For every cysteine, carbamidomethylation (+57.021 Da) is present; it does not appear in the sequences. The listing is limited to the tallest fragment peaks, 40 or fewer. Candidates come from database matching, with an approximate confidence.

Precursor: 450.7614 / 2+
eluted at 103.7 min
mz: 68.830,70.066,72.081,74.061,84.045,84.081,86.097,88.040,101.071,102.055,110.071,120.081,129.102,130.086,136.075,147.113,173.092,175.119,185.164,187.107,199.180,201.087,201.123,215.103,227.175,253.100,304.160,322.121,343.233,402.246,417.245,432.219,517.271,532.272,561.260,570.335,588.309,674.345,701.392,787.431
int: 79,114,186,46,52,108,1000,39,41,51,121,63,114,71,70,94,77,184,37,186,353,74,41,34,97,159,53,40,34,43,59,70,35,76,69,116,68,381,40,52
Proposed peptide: IILEQER (confidence 0.99)
Modified residues: none
Chemical formula: C39H69N11O13
Mass error: +0.7 ppm
Intensity explained: 52%
Cleavages seen: 6 of 6
Taxon: Danio rerio
Assigned peaks: 86.10 Imm-L/I, 674.35 y5, 199.18 a2, 175.12 y1, 227.18 b2, 432.22 y3, 561.26 y4, 304.16 y2, 787.43 y6, 84.05 Imm-E-H2O, 102.06 Imm-E, 101.07 Imm-Q
Another precursor seems to contribute: AEIADLNR [z=2] - 201.09 b2, 402.25 y3, 517.27 y4, 588.31 y5, 701.39 y6

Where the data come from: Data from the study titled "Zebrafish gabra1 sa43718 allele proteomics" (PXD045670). The sample is from Danio rerio. Recorded for this sample: material: whole brain homogenate. The enzyme used for digestion was trypsin. Instrument for these spectra: Q Exactive.